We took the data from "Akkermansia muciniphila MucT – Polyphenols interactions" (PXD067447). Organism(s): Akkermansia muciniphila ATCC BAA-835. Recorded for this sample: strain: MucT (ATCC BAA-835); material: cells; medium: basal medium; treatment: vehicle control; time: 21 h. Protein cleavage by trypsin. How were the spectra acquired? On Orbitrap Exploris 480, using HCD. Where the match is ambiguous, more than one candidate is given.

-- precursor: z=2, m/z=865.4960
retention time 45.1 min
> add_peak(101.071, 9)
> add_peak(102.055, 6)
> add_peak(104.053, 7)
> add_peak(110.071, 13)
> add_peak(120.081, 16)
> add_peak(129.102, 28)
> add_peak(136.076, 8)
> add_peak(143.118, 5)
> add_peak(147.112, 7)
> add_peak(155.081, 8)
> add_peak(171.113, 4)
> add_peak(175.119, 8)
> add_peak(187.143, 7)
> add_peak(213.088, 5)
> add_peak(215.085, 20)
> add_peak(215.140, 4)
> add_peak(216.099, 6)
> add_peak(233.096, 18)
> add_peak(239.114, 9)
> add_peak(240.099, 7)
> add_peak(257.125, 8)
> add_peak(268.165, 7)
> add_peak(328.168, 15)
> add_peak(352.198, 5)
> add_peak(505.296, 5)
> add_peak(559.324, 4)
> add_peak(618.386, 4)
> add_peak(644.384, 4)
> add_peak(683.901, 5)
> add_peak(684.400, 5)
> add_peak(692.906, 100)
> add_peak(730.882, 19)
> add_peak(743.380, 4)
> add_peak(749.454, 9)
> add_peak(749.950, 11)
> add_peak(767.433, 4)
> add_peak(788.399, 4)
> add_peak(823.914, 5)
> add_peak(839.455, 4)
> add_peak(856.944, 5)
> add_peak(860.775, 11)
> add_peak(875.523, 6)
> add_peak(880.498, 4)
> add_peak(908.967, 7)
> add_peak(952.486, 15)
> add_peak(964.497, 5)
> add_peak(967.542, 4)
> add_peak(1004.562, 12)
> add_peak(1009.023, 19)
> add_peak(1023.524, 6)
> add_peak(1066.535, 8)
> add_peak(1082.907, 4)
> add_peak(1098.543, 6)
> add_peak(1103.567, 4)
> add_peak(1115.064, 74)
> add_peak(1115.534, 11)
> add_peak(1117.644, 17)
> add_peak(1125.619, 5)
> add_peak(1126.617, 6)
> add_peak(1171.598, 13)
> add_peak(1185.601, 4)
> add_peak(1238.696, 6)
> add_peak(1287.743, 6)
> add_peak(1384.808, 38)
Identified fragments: 147.112 [y1+], 505.296 [y5+], 618.386 [y6+], 875.523 [y8+], 1004.562 [y9+], 1117.644 [y10+], 559.324 [y10++], 1287.743 [y12+], 644.384 [y12++], 1384.808 [y13+], 692.906 [y13++], 749.454 [y14++], 233.096 [b2+], 129.102 [y1-H2O+], 683.901 [y13-H2O++], 684.400 [y13-NH3++], 215.085 [b2-H2O+], 328.168 [b3-H2O+], 268.165 [int IPG], 102.055 [immonium E], 104.053 [immonium M], 749.950 [y14++ iso1]
Top hit: MTIPGILEEKLSSALK
ID confidence: firm
Elemental formula: C77H136N18O24S
Calculated mass: 1728.9696 Da
Precursor error: +4.6 ppm
Cleavages seen: 9 of 15
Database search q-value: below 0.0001
Source protein: Arginine--tRNA ligase (argS, B2UPU8)
Protein positions: 1-16
Protein's organism: Akkermansia muciniphila
Residues whose order the peaks leave open: M1-T2, G5-I6, E9-K10, S12-L15